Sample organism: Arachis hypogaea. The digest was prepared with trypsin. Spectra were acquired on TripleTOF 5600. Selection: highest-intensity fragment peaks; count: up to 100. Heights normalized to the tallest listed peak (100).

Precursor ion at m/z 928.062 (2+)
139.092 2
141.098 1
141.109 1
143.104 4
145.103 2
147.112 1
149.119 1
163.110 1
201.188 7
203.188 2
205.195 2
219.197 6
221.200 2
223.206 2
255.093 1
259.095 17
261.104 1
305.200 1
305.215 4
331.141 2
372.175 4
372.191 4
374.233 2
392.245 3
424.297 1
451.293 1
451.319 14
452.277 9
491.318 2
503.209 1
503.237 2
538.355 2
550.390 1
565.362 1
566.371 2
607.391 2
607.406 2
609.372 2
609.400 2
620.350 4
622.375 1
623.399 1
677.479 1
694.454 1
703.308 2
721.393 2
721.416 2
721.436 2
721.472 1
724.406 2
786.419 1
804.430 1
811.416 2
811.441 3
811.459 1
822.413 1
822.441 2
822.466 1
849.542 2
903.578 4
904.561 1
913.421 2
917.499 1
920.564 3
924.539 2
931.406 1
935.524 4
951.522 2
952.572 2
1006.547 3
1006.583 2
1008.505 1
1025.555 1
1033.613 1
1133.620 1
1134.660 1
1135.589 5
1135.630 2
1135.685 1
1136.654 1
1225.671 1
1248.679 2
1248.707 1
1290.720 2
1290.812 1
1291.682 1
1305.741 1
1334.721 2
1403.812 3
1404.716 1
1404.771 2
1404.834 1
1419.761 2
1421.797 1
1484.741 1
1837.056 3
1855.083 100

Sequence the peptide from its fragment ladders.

Neutral precursor mass: 1854.109 Da, from m/z 928.062 at charge 2+.

y series from the C-terminal end, starting value H2O + H+ (19.018):
y1 451.319: +432.301 = K(+304.21)
y2 550.390: +99.071 = V
y3 607.406: +57.016 = G
y5 849.542: +242.136 = a mass that would fit E + L/I
y6 920.564: +71.022 = A
From the last y ion to the whole peptide (MH+): 934.55 = unidentified residues

From a start of one proton (1.007), the b ions read from the N-terminal end:
b1 392.245: +391.238 = S with the terminal +304.21
b2 491.318: +99.073 = V
b3 620.350: +129.032 = E
b4 721.393: +101.043 = T
b5 822.441: +101.048 = T
b6 935.524: +113.083 = L/I
b ion 1248.707: +313.183 = unidentified residues
b ion 1305.741: +57.034 = G
From the end of the b ladder to the whole peptide (MH+, less water): 531.37 = a mass that would fit K(+304.21) + V

Putting the steps together: [iTRAQ8plex]-SVETTLA[gap 242.136]GVK[iTRAQ8plex]. This is not a full sequence. L = Leu or Ile.

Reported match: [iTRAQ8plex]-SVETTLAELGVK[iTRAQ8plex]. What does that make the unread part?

- EL: calculated 242.127, observed 242.136
Its calculated mass is 1854.092 Da, and the precursor gives 1854.109.

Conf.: 99%
Matched peaks: y1 at 451.32, y2 at 550.39, y3 at 607.41, y5 at 849.54, y6 at 920.56, b1 at 392.25, b2 at 491.32, b3 at 620.35, b4 at 721.39, b5 at 822.44, b6 at 935.52, b7 at 1006.58, b8 at 1135.63, b9 at 1248.71, b10 at 1305.74, b11 at 1404.77, y6-NH3^2+ at 452.28, y9-H2O^2+ at 609.37, b5-H2O at 804.43, cleaved tag at 305.22